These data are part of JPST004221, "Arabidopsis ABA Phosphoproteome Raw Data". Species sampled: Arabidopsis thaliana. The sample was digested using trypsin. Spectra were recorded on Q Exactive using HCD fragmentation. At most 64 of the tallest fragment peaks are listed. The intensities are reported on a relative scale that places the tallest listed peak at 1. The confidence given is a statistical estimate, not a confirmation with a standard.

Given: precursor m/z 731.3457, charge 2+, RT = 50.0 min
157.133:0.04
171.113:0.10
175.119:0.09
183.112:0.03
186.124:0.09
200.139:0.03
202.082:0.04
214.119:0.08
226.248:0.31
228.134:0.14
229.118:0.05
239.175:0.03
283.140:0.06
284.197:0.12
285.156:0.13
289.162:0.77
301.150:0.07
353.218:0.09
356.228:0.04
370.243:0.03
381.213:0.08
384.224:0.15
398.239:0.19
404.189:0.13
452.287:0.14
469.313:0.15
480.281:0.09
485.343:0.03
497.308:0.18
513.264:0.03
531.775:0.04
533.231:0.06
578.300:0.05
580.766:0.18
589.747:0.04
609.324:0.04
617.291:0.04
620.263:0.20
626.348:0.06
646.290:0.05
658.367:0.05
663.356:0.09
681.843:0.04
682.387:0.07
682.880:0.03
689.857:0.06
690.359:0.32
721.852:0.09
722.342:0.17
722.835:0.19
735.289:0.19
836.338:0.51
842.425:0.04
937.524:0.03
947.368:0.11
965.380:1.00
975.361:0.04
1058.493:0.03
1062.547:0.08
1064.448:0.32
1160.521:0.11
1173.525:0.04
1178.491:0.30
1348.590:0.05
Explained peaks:
175.119  y1 +R
289.162  y2 +N
404.189  y3 +N(+0.98)
533.231  y4 +E
620.263  y5 +S
735.289  y6 +D
836.338  y7 +T
965.380  y8 +E
1064.448  y9 +V
1178.491  y10 +N
589.747  y10++
646.290  y11++ +L
1348.590  y12 +G
171.113  b2 +LG
284.197  b3 +L
398.239  b4 +N
497.308  b5 +V
626.348  b6 +E
842.425  b8 +TD
1058.493  b10 +SE
1173.525  b11 +N(+0.98)
947.368  y8-H2O
381.213  b4-NH3
480.281  b5-NH3
609.324  b6-NH3
370.243  a4
469.313  a5
722.342  precursor-H2O++
722.835  precursor-NH3++
186.124  NV-CO internal
200.139  LN-CO internal
214.119  NV internal
228.134  LN internal
229.118  VE internal
285.156  GLN internal
384.224  GLNV internal
Likeliest peptide: LGLNVETDSEN(+0.98)NR
Match confidence: 98%
Modifications: deamidation on N11 | Calculated monoisotopic mass: 1460.6743 Da | Mass error: +1.7 ppm | Observed mass: 1460.677 Da | Order not fixed by the main ion series: none